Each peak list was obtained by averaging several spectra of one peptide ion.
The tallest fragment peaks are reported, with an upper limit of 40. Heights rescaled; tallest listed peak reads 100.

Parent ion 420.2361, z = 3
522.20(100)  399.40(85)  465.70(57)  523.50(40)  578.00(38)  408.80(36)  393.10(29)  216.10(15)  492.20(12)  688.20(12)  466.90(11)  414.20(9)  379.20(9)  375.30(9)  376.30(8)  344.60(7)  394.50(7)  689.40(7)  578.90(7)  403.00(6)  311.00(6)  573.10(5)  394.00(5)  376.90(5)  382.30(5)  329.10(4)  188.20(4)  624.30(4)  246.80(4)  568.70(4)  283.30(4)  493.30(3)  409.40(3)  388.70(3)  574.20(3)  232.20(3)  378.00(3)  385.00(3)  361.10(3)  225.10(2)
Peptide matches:
#1 NTLNKPVIM[Oxidation]GR (99%)
Formula: C53H95N17O16S
Calculated monoisotopic mass: 1257.6863 Da
Backbone bonds with an ion: 7 of 10
Organism: Escherichia coli
Order not shown by the fragments: N1-T2, P6-V7, G10-R11
Peak annotations: 232.20 -> y2; 379.20 -> y3; 492.20 -> y4; 688.20 -> y6; 408.80 -> y7 2+; 465.70 -> y8 2+; 522.20 -> y9 2+; 216.10 -> b2; 329.10 -> b3; 361.10 -> y3-H2O; 375.30 -> b7-H2O 2+; 414.20 -> p-H2O 3+; 493.30 -> y4 13C

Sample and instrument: Source species: Escherichia coli. Precursors were fragmented using CID. Fragment m/z values are accurate only to about 0.5.